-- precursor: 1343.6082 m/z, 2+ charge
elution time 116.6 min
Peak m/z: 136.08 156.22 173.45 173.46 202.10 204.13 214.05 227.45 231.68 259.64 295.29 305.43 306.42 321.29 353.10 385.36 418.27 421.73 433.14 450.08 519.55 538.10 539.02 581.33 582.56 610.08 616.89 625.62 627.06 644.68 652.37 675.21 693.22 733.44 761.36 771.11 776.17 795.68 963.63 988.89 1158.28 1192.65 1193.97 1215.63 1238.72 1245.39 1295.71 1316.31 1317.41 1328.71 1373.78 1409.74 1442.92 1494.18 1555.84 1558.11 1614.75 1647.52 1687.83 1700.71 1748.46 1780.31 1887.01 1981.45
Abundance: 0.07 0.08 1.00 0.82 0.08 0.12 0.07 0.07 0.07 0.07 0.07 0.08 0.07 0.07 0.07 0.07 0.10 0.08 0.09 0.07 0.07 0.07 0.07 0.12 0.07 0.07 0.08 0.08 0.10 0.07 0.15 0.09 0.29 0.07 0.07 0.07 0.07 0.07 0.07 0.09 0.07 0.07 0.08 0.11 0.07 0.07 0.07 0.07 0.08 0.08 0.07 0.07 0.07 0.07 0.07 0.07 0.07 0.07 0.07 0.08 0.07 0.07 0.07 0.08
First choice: [Gln->pyro-Glu]-QMYDGDMYGSGAVLSEAYIAYTIGK, 90%
Elemental formula: C120H176N26O40S2 | Theoretical neutral mass: 2685.1979 Da | Mass error: +1.5 ppm | Bonds covered: 8 of 24 | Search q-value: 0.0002 | Protein: Outer membrane porin (SMUL_0627, A0AA86ALN7) | Species: Sulfurospirillum multivorans | Residues the ladder does not order: Q1-D6, M7-S10, G11-V13, S15-I19, T22-I23, G24-K25
Peak annotations:
136.08 → imm Y
204.13 → y2
418.27 → y4
581.33 → y5
652.37 → y6
675.21 → b6-H2O
693.22 → b6
1215.63 → y11
1328.71 → y12
1555.84 → y15

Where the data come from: Species in the dataset: Sulfurospirillum multivorans and Sulfurospirillum cavolei NBRC 109482. Cells lysed by bead mill; crude extract run briefly into SDS gel, band excised, reduced, alkylated, trypsin digested, ZipTip desalted; nano-LC C18 90 min gradient, Orbitrap Fusion DDA with HCD. Sample conditions: material: cells; extract: crude extract, short SDS gel cleanup. Proteins were proteolysed with trypsin. Instrument and fragmentation method: Orbitrap Fusion, HCD.